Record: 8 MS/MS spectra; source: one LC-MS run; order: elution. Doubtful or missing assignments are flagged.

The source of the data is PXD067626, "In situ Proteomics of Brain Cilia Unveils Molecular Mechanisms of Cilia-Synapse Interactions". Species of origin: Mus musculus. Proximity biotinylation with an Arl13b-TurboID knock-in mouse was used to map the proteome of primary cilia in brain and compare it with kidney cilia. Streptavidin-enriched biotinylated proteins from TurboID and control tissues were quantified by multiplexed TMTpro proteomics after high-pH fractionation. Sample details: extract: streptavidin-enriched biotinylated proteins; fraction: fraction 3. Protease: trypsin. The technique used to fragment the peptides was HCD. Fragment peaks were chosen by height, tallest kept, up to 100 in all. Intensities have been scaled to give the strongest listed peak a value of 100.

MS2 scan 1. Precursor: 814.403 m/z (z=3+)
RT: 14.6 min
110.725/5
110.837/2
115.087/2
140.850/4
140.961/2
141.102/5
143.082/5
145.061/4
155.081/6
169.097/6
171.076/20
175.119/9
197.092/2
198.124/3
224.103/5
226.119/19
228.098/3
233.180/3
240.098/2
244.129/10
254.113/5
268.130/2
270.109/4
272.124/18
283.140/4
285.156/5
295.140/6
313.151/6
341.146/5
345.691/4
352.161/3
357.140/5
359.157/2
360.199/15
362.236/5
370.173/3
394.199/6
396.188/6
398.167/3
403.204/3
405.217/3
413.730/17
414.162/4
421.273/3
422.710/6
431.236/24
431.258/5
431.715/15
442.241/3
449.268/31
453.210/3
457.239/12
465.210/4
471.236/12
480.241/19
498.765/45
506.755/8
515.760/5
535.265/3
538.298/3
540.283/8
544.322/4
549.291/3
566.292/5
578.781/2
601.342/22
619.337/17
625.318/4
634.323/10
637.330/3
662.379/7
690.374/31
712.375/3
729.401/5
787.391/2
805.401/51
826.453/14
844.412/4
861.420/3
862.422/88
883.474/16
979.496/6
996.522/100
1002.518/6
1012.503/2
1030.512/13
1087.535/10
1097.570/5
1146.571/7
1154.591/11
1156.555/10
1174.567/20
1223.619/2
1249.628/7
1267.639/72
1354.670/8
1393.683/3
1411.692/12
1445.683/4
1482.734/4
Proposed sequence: (+304.21)-GSP(+15.99)GADGPAGSP(+15.99)GTP(+15.99)GPQGIAGQR, more likely than not
Precursor neutral mass: 2440.187 Da
Annotation:
ion	m/z
internal-PA-CO	141.102
internal-P(+15.99)G-CO	143.082
internal-GS	145.061
internal-GP	155.081
internal-PA	169.097
internal-P(+15.99)G	171.076
y1	175.119
internal-PQ-CO	198.124
internal-PQ	226.119
internal-P(+15.99)GT-H2O	254.113
internal-P(+15.99)GP	268.130
internal-DGP	270.109
internal-P(+15.99)GT	272.124
internal-GPQ	283.140
internal-PAGS	313.151
internal-ADGP	341.146
internal-P(+15.99)GAD	357.140
internal-SP(+15.99)GT	359.157
y3	360.199
b1	362.236
internal-P(+15.99)GPQ	396.188
y8-NH3^2	405.217
y8^2	413.730
internal-P(+15.99)GADG	414.162
a2	421.273
y4	431.236
b2-H2O	431.258
y9^2	442.241
b2	449.268
internal-P(+15.99)GPQG	453.210
y10^2	498.765
y11-H2O^2	540.283
y5	544.322
y11^2	549.291
internal-P(+15.99)GPQGI	566.292
y6	601.342
b4	619.337
y13-H2O^2	625.318
y13^2	634.323
a5	662.379
b5	690.374
y7-NH3	712.375
y7	729.401
b6-H2O	787.391
b6	805.401
y8	826.453
b7-H2O	844.412
b7	862.422
y9	883.474
y10-NH3	979.496
y10	996.522
a9	1002.518
b9-H2O	1012.503
b9	1030.512
b10	1087.535
y11	1097.570
a11	1146.571
y12	1154.591
b11-H2O	1156.555
b11	1174.567
y13-H2O	1249.628
y13	1267.639
y14	1354.670
y15-H2O	1393.683
y15	1411.692
b14	1445.683
y16	1482.734

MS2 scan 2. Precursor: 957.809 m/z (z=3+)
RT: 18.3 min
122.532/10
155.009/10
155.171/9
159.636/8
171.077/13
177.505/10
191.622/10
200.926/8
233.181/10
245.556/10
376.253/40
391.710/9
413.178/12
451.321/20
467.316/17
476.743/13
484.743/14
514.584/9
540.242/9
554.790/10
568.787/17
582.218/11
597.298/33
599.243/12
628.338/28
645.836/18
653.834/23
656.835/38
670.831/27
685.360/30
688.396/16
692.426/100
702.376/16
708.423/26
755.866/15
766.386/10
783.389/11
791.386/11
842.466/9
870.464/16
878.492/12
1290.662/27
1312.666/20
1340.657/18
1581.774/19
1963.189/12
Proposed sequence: (+304.21)-GEHGPP(+15.99)GP(+15.99)AGFP(+15.99)GAP(+15.99)GQNGEP(+15.99)GAK(+304.21), more likely than not; else (+304.21)-GEHGP(+15.99)P(+15.99)GPAGFP(+15.99)GAP(+15.99)GQNGEP(+15.99)GAK(+304.21), less likely
Positional isomers that this scan does not fully resolve.
Precursor neutral mass: 2870.405 Da
Annotation (top candidate):
ion	m/z
internal-P(+15.99)G	171.077
b5^2	391.710
internal-P(+15.99)GQN	413.178
y1	451.321
b7^2	476.743
internal-P(+15.99)GAP(+15.99)GQ	540.242
b9^2	568.787
b10^2	597.298
internal-P(+15.99)GQNGE	599.243
b3	628.338
y10^2	645.836
b11^2	670.831
b4	685.360
y4	692.426
b13^2	755.866
y13^2	766.386
b14^2	791.386
y6	878.492
y10	1290.662
a11	1312.666
b11	1340.657
b14	1581.774

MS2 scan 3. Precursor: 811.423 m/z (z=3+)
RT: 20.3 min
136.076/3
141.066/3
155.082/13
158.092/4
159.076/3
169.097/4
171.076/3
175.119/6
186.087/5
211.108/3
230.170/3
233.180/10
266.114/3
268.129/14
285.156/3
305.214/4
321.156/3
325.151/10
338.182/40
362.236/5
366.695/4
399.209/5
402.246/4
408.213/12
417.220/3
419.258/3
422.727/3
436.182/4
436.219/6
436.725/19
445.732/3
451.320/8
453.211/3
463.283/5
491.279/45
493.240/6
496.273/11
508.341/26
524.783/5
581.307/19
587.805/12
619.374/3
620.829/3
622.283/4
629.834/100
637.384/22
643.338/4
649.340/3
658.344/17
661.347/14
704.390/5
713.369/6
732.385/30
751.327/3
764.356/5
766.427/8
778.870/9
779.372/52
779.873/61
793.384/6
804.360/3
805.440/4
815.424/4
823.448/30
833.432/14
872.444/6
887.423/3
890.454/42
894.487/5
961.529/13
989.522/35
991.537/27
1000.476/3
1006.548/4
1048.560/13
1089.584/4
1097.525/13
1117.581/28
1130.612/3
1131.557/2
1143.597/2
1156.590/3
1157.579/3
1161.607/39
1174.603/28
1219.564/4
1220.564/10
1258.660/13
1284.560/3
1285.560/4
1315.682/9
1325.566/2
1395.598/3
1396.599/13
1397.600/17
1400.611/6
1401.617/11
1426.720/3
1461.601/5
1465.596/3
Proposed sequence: (+304.21)-GEP(+15.99)GATGVQGPP(+15.99)GPAGEEGK(+304.21), more likely than not
Precursor neutral mass: 2431.247 Da
Annotation:
ion	m/z
internal-TG-H2O	141.066
internal-GP	155.082
internal-QG-CO	158.092
internal-TG	159.076
internal-PA	169.097
internal-P(+15.99)G	171.076
internal-QG	186.087
internal-PP(+15.99)	211.108
internal-GPP(+15.99)	268.129
internal-GVQ	285.156
cleaved tag	305.214
internal-GPP(+15.99)G	325.151
b1	362.236
internal-PP(+15.99)GPA	436.219
y1	451.320
a2	463.283
b2	491.279
internal-PP(+15.99)GPAG	493.240
y7^2	496.273
y2	508.341
y8^2	524.783
y9^2	581.307
y3-H2O	619.374
y10-H2O^2	620.829
y10^2	629.834
y3	637.384
b4-H2O	643.338
y11-H2O^2	649.340
y11^2	658.344
b4	661.347
a5	704.390
y12-H2O^2	713.369
b5	732.385
y4	766.427
y5-H2O	805.440
b6-H2O	815.424
y5	823.448
b6	833.432
b7-H2O	872.444
b7	890.454
y6	894.487
a8	961.529
b8	989.522
y7	991.537
y8	1048.560
a9	1089.584
b9	1117.581
y9-H2O	1143.597
b10-H2O	1156.590
b10-NH3	1157.579
y9	1161.607
b10	1174.603
y10	1258.660
y11	1315.682
y12-NH3	1426.720

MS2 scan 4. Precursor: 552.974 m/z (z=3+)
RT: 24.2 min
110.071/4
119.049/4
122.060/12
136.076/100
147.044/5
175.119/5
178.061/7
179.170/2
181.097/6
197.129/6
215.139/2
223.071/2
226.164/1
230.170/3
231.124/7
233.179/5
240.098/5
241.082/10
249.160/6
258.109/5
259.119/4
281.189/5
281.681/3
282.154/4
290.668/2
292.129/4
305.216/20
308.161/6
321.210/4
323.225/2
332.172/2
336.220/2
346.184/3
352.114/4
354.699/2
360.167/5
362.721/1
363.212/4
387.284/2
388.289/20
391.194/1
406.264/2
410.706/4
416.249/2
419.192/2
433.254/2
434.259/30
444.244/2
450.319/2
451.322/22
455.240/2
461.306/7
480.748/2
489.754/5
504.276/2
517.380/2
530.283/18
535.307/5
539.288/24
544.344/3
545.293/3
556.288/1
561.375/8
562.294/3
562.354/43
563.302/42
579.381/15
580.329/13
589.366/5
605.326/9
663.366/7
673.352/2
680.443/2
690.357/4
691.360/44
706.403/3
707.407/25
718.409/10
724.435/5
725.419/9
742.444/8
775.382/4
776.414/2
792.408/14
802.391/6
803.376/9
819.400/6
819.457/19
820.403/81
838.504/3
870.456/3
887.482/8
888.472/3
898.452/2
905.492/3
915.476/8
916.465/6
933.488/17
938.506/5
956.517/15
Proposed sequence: no confident match
Precursor neutral mass: 1655.900 Da

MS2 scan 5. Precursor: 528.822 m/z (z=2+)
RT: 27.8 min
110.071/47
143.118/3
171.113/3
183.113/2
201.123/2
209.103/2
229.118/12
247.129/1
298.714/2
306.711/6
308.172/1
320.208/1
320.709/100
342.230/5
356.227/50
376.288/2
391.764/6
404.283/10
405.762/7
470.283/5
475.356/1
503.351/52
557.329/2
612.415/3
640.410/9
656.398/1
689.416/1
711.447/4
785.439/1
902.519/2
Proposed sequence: (+304.21)-VVHAVEV, almost certain
Precursor neutral mass: 1055.629 Da | Cleavage: one end was not made by the enzyme
Annotation:
ion	m/z
H immonium	110.071
internal-AV-CO	143.118
internal-AV	171.113
internal-HA	209.103
y2-H2O	229.118
y2	247.129
internal-VHA	308.172
b4^2	356.227
a1	376.288
b1	404.283
b5^2	405.762
b6^2	470.283
a2	475.356
b2	503.351
a3	612.415
b3	640.410
b4	711.447

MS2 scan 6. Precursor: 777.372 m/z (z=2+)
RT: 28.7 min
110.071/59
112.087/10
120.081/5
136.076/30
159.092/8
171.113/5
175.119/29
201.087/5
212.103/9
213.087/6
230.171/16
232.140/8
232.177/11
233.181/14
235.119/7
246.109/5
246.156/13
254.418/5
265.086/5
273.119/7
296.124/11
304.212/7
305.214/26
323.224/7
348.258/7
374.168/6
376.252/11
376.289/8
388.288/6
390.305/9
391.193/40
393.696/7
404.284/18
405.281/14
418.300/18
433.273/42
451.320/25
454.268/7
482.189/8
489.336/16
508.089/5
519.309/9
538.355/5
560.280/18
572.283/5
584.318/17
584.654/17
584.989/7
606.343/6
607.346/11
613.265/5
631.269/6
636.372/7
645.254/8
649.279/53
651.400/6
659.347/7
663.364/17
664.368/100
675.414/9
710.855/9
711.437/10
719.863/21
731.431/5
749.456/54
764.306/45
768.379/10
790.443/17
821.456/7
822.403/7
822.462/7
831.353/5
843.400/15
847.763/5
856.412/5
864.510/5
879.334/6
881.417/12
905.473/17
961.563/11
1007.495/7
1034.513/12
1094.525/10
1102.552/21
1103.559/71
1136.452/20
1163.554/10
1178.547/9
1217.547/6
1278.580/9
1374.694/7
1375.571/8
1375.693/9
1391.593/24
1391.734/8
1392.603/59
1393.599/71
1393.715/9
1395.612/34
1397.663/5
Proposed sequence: (+304.21)-IAWDDEETRD, almost certain
Precursor neutral mass: 1552.729 Da | Cleavage: one end was not made by the enzyme
Annotation:
ion	m/z
R-NH3 immonium	112.087
W immonium	159.092
y2-NH3	273.119
cleaved tag	305.214
y3-NH3	374.168
a1	390.305
y3	391.193
b1	418.300
b2	489.336
y5-H2O	631.269
y5	649.279
b3	675.414
b9^2	710.855
y6	764.306
b4	790.443
y7	879.334
b5	905.473
b6	1034.513
y9	1136.452
b7	1163.554

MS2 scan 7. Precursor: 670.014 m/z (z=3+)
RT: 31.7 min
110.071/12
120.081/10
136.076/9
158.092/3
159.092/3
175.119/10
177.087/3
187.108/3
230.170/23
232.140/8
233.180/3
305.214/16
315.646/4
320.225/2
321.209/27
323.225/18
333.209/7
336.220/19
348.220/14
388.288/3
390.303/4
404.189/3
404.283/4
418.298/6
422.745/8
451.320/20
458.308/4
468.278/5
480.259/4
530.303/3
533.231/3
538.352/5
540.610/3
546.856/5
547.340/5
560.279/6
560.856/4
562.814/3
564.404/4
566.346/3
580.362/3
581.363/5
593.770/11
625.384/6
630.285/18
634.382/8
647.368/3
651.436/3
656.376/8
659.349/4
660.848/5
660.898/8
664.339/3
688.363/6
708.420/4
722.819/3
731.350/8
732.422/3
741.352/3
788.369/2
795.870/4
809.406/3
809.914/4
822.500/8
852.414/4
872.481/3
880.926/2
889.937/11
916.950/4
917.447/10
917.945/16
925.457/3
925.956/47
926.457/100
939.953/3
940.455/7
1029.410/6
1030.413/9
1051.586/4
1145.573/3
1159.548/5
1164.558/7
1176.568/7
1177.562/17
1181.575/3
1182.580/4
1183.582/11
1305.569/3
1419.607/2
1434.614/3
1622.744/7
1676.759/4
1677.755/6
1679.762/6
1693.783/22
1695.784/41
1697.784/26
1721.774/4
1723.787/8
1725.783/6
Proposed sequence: (+304.21)-LEGQMGEDGNSIK(+304.21), carrying a sodium ion in place of a proton (+21.982 Da) at an undetermined site, about even
Precursor neutral mass: 2007.020 Da
Annotation:
ion	m/z
cleaved tag	305.214
a1	390.303
b1	418.298
y1	451.320
y6^2	480.259
b2	547.340
y2	564.404
y3	651.436
prec-NH3^3	664.339
y11^2	731.350
b4	732.422
y12^2	795.870
y5	822.500
y8	1145.573

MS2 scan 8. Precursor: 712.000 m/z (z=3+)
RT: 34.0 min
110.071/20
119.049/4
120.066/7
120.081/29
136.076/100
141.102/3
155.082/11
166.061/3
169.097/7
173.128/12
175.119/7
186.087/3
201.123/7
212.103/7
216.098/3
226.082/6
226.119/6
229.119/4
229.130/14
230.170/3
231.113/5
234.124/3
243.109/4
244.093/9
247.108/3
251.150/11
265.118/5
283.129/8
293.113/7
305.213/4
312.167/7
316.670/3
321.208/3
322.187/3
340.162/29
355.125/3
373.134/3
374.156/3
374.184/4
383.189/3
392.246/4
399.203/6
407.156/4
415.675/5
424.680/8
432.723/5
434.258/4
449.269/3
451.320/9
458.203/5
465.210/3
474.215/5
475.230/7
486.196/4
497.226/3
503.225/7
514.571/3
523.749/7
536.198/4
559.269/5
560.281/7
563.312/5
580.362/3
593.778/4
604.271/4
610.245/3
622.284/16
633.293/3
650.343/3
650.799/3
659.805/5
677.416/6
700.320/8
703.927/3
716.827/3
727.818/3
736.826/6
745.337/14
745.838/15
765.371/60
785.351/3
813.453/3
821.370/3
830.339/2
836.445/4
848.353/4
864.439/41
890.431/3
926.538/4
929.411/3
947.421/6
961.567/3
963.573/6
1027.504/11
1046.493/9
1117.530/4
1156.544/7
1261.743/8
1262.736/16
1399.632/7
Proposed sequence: (+304.21)-SGNSDVYENEIPGGQYT, almost certain
Precursor neutral mass: 2132.978 Da | Cleavage: one end was not made by the enzyme
Annotation:
ion	m/z
y1	120.066
Y immonium	136.076
internal-PGG	212.103
internal-GGQ	243.109
y2-H2O	265.118
y2	283.129
cleaved tag	305.213
internal-PGGQ	340.162
internal-ENE-H2O	355.125
internal-ENE	373.134
b1	392.246
internal-YEN	407.156
b2	449.269
internal-PGGQY	503.225
internal-YENE	536.198
b3	563.312
y6-H2O	604.271
y6	622.284
b4	650.343
b5	765.371
a6	836.445
b6	864.439
b7	1027.504
b8	1156.544
b10	1399.632